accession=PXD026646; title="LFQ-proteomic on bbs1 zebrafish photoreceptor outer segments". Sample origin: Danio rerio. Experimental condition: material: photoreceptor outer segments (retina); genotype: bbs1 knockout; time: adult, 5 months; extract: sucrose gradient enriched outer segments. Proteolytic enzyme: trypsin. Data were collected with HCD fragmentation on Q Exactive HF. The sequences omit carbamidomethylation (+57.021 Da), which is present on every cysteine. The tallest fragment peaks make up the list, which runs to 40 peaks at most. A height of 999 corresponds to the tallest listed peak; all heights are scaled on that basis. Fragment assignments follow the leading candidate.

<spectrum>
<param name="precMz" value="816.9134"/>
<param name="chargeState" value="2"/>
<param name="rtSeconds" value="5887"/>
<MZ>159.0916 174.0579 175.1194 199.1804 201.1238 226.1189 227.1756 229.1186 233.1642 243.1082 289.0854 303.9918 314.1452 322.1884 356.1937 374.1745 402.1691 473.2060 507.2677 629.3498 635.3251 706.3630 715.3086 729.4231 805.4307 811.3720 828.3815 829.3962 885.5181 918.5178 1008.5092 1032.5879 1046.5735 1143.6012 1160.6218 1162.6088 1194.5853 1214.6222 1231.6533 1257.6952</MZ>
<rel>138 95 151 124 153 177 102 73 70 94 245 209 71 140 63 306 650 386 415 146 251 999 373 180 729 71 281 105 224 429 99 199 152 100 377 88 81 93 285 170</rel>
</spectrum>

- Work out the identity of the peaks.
  y1 +R 175.1194
y2 +F 322.1884
y4 +GQ 507.2677
y5 +Q 635.3251
y6 +A 706.3630
y7 +V 805.4307
y8 +L 918.5178
y9 +Q 1046.5735
y10 +N 1160.6218
y11 +A 1231.6533
b1 +[Acetyl]-M 174.0579
b2 +D 289.0854
b3 +I 402.1691
b4 +A 473.2060
b6 +NQ 715.3086
y11-NH3 1214.6222
b7-NH3 811.3720
a3 374.1745
internal DI-CO 201.1238
internal DI 229.1186
internal NQ 243.1082
internal ANQ 314.1452
internal NQL 356.1937

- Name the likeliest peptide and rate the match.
  1. [Acetyl]-MDIANQLVAQGQFR: 99%
Looks chimeric with: TNHLVTVEGGWPQFGVGAEILAR [z=3] - y7 729.4231, y9 885.5181, b10 1008.5092, y10 1032.5879, b11 1194.5853, y12 1257.6952